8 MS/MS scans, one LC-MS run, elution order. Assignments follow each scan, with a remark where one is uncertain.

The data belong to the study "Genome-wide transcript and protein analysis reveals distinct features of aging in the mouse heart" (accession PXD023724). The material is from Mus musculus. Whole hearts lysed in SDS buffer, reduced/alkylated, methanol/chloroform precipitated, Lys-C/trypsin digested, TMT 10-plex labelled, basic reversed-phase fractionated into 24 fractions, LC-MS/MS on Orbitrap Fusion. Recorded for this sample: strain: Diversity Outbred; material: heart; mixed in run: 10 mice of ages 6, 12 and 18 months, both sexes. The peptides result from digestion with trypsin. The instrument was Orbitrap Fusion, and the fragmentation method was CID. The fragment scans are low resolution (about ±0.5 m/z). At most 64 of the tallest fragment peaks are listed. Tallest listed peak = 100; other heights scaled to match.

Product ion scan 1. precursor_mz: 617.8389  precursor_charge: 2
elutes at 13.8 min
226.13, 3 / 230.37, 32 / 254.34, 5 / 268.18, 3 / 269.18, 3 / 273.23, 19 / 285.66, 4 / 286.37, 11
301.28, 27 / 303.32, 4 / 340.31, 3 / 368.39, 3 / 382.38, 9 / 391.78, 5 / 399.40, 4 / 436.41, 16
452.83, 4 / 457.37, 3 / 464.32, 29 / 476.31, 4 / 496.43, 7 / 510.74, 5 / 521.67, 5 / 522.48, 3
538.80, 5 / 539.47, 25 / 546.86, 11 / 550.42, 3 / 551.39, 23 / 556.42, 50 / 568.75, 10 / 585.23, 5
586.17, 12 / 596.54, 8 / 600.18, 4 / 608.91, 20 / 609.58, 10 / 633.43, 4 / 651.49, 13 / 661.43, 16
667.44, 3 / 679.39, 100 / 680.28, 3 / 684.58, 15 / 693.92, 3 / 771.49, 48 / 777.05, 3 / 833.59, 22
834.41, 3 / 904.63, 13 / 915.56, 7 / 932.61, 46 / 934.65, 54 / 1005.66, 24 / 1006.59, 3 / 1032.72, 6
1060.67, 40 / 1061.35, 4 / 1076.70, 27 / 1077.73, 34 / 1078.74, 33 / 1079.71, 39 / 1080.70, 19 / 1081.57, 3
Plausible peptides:
#1 [+229.1629]-AYSQPGVQR | near certain
Error: -2.9 ppm | Bond coverage: 8 of 8 | Source protein: BAG family molecular chaperone regulator 3 (Bag3, Q9JLV1) | Specificity: one end was not made by the enzyme | Order not shown by the fragments: none
Peak identities:
mz,ion
303.32,y2
230.37,y4^2+
556.42,y5
684.58,y6
771.49,y7
934.65,y8
301.28,b1
464.32,b2
551.39,b3
679.39,b4
833.59,b6
932.61,b7
1060.67,b8
539.47,y5-17
667.44,y6-17
661.43,b4-18
915.56,b7-17
273.23,a1
436.41,a2
651.49,a4
904.63,a7
1032.72,a8
608.91,p-18^2+
680.28,b4 iso1
834.41,b6 iso1

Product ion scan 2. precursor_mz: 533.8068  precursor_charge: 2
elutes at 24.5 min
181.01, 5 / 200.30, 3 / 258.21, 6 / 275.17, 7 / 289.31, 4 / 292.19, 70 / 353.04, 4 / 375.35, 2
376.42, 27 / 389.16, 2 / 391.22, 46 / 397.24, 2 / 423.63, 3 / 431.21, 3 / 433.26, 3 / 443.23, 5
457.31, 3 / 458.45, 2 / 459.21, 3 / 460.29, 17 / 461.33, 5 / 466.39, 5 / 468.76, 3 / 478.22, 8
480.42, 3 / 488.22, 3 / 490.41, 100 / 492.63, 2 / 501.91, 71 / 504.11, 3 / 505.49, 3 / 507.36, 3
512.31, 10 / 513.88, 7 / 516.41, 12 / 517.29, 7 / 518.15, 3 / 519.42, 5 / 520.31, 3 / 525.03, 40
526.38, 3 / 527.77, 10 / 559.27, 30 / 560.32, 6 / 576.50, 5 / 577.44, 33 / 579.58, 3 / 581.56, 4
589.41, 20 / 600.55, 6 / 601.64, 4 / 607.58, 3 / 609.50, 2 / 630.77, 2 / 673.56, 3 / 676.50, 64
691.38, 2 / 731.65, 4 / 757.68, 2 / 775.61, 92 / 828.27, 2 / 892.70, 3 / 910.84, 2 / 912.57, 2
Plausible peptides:
#1 YQVSVNK[+229.1629] | near certain
Error: -2.9 ppm | Bond coverage: 5 of 6 | Source protein: Fibrinogen beta chain (Fgb, Q8K0E8) | Order not shown by the fragments: Y1-Q2
Peak identities:
mz,ion
376.42,y1
490.41,y2
589.41,y3
676.50,y4
775.61,y5
292.19,b2
391.22,b3
478.22,b4
577.44,b5
691.38,b6
275.17,b2-17
460.29,b4-18
559.27,b5-18
525.03,p-18^2+

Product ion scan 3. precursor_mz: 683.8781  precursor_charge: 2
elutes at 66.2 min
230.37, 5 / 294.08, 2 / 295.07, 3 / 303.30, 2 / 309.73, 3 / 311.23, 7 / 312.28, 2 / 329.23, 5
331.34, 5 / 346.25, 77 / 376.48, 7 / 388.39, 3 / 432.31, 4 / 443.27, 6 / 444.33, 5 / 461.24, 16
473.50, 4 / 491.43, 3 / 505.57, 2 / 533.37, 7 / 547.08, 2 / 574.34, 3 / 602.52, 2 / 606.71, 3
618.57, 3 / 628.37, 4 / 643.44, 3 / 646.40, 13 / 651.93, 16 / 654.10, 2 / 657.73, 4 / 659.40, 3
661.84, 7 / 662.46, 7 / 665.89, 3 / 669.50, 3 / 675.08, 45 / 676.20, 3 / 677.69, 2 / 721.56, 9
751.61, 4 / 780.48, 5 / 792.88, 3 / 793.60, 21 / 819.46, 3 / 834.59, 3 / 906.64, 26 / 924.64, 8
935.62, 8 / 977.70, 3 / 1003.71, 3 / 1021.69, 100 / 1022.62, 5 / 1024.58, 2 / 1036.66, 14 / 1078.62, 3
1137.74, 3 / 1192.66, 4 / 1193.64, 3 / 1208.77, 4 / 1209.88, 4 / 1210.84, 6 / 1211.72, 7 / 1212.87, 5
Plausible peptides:
#1 [+229.1629]-TTTIFLN[+0.9840]GNR | near certain
Error: -2.8 ppm | Bond coverage: 9 of 9 | Order not shown by the fragments: none
Peak identities:
mz,ion
346.25,y3
461.24,y4
574.34,y5
721.56,y6
834.59,y7
935.62,y8
1036.66,y9
331.34,b1
432.31,b2
533.37,b3
646.40,b4
793.60,b5
906.64,b6
1021.69,b7
1078.62,b8
1192.66,b9
329.23,y3-17
443.27,y4-18
1003.71,b7-18
303.30,a1
618.57,a4
675.08,p-18^2+
1022.62,b7 iso1
1193.64,b9 iso1

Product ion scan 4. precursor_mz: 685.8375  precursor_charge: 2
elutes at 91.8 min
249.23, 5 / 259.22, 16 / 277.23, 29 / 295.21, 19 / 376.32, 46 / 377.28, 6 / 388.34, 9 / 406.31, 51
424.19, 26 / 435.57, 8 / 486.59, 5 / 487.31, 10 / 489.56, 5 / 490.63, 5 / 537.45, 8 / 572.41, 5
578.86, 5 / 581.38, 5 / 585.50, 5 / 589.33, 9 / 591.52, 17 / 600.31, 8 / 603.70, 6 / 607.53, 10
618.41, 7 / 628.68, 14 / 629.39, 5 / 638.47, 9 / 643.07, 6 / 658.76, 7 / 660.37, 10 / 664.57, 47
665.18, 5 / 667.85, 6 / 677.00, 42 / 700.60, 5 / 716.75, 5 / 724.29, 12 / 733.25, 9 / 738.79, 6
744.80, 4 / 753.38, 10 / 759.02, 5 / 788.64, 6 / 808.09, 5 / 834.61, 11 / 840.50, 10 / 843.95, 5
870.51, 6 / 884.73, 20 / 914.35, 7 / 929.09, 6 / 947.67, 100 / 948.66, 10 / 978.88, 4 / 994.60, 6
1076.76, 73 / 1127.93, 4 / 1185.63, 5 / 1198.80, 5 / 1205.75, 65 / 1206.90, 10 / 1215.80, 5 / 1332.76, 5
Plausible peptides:
#1 [+229.1629]-FLQDTIEEM[+15.9949] | near certain
Error: -2.5 ppm | Bond coverage: 7 of 8 | Source protein: Mitochondrial proton/calcium exchanger protein (Letm1, Q9Z2I0) | Specificity: one end was not made by the enzyme | Order not shown by the fragments: L2-Q3
Peak identities:
mz,ion
295.21,y2
424.19,y3
537.45,y4
638.47,y5
753.38,y6
994.60,y8
618.41,b3
834.61,b5
947.67,b6
1076.76,b7
1205.75,b8
277.23,y2-18
677.00,p-18^2+
948.66,b6 iso1
1206.90,b8 iso1

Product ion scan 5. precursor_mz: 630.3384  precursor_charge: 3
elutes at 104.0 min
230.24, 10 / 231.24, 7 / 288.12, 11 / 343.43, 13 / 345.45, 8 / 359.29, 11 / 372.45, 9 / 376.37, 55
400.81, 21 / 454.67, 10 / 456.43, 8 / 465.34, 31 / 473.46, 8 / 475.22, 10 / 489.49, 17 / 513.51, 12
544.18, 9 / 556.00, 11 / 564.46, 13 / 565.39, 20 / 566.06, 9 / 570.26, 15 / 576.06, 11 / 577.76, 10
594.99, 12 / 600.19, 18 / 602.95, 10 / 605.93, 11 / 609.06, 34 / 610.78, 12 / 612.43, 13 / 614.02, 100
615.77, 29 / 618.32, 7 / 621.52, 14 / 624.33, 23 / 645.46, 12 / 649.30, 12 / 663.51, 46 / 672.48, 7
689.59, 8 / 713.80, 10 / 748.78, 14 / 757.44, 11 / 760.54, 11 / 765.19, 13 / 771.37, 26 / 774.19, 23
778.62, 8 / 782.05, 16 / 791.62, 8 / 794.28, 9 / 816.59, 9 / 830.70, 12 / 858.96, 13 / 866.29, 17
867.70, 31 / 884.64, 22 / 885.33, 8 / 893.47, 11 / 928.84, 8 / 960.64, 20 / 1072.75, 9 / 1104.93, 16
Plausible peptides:
#1 [+229.1629]-IGIFGQDEDVTSK[+229.1629], carrying a sodium ion in place of a proton (+21.982 Da) at an undetermined site | very likely
Source protein: Sarcoplasmic/endoplasmic reticulum calcium ATPase 2 (Atp2a2, O55143)
Peak identities:
mz,ion
376.37,y1
564.46,y3
663.51,y4
400.81,y5^2+
465.34,y6^2+
774.19,y12^2+
343.43,b1
513.51,b3
960.64,b7
614.02,b9^2+
757.44,b12^2+
645.46,y4-18
456.43,y6-18^2+
372.45,a2
689.59,a5
359.29,y1-17 or b5^2+

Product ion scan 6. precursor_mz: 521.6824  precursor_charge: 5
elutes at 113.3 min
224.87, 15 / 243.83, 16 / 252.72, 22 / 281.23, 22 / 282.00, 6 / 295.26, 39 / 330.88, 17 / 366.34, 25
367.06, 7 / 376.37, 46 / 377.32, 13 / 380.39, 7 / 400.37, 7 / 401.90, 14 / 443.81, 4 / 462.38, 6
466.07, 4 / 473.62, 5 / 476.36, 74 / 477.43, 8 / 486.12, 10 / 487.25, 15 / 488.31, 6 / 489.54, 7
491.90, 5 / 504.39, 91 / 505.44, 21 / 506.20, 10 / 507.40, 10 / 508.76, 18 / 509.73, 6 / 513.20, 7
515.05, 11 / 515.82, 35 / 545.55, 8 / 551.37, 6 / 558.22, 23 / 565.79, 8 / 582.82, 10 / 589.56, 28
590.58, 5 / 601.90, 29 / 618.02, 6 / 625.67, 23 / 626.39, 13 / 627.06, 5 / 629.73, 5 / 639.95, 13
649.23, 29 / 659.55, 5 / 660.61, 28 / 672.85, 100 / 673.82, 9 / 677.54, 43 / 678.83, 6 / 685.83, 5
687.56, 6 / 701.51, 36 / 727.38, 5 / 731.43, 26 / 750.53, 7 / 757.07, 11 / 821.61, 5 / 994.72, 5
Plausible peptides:
#1 [+229.1629]-M[+15.9949]VLAAAGGVEHQQLLDLAQK[+229.1629] and a calcium ion in place of two protons (+37.947 Da), position not fixed by the fragments | very likely
Source protein: Cytochrome b-c1 complex subunit 1, mitochondrial (Uqcrc1, Q9CZ13)
Peak identities:
mz,ion
376.37,y1
504.39,y2
252.72,y2^2+
515.82,y7^2+
601.90,y14^3+
625.67,y15^3+
649.23,y16^3+
672.85,y17^3+
476.36,b2
589.56,b3
295.26,b3^2+
731.43,b5
582.82,y13^3+ or b10-18^2+
660.61,b11^2+ or b4
477.43,b2 iso1
505.44,y2 iso1
590.58,b3 iso1

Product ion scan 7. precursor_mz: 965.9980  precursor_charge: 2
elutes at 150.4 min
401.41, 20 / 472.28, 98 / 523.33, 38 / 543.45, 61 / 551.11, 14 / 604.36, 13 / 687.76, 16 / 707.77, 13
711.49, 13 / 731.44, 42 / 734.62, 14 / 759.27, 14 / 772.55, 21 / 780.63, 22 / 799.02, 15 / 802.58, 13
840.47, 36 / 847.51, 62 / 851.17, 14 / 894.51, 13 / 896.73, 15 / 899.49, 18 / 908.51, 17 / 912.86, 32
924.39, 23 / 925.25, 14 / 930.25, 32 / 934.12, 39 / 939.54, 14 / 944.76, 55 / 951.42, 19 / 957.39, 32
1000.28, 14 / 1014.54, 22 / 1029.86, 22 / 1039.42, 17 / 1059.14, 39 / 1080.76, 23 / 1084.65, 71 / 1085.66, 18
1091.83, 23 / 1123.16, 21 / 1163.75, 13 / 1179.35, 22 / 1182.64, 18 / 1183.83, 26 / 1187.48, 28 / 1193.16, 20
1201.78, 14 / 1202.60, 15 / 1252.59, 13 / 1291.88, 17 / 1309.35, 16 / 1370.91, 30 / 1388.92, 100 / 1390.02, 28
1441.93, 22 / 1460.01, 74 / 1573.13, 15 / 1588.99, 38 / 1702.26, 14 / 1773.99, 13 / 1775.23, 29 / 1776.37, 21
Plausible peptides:
#1 [+229.1629]-LEAPAEEDVW[+31.9898]EILR | very likely
Error: -3.7 ppm | Bond coverage: 9 of 13 | Source protein: Myosin-binding protein C, cardiac-type (Mybpc3, O70468) | Order not shown by the fragments: E7-D8, W10-E11, I12-R14
Peak identities:
mz,ion
401.41,y3
847.51,y6
1091.83,y8
1291.88,y10
1388.92,y11
1460.01,y12
1588.99,y13
472.28,b2
543.45,b3
711.49,b5
840.47,b6
1084.65,b8
1183.83,b9
1441.93,y12-18
957.39,p-18^2+
1085.66,b8 iso1
1390.02,y11 iso1

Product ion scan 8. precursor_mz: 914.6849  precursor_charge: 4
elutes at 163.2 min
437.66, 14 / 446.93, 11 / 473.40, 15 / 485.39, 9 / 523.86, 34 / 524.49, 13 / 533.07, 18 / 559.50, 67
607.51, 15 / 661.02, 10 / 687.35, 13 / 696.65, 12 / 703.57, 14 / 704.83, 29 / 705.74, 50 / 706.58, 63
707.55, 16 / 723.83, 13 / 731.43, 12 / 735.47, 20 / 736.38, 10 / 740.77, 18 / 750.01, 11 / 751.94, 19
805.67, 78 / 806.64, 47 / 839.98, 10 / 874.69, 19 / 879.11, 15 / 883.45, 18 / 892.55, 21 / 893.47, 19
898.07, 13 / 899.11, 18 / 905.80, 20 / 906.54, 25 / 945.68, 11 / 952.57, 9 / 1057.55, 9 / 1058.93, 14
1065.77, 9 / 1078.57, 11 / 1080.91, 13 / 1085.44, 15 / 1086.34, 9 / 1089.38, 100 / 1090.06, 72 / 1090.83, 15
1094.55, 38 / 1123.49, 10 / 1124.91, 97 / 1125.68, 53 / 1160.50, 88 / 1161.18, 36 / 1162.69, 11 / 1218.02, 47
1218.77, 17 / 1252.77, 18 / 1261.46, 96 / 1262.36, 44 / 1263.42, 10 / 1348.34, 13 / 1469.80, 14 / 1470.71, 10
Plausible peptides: unidentified